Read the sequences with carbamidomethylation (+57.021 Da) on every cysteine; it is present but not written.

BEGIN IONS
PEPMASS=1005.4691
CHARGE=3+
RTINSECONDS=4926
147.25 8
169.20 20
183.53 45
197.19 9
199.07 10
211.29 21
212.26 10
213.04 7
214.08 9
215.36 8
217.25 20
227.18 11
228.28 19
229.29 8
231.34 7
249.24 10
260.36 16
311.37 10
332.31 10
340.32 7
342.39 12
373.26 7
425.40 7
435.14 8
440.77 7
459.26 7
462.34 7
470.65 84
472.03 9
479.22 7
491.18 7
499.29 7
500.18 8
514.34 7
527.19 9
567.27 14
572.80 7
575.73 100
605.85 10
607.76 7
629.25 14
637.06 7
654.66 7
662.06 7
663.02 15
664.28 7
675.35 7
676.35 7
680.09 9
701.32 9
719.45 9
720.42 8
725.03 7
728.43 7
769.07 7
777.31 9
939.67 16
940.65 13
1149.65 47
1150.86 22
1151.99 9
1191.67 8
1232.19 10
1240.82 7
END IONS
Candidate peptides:
  TM[+15.9949]LEDLGMDDEGDDDPVPLPN[+0.9840]VNAAILK	70%
  TM[+15.9949]LEDLGMDDEGDDDPVPLPNVNAAILK at M+1	10%
The extra dalton could be deamidation or an isotope peak.
Observed mass: 3013.385 Da
Explained peaks for the leading candidate: y_1 147.25, b_2 249.24, y_2 260.36, y_3 373.26, y_9 2+ 470.65, b_4 491.18, y_11 2+ 575.73, b_6-H2O 701.32, b_6 719.45, y_7 728.43, b_14 2+ 777.31, y_18 2+ 939.67

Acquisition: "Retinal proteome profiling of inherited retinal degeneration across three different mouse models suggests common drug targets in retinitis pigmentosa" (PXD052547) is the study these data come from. The specimen is from Mus musculus. Sample details: material: retina; genotype: RhoP23H/WT heterozygous; health: retinitis pigmentosa model (autosomal dominant). Proteins were cut into peptides with trypsin. The peptide ions were fragmented by HCD; the mass spectrometer was Orbitrap Fusion Lumos. Fragments were measured at unit resolution, so match them within 0.5 m/z.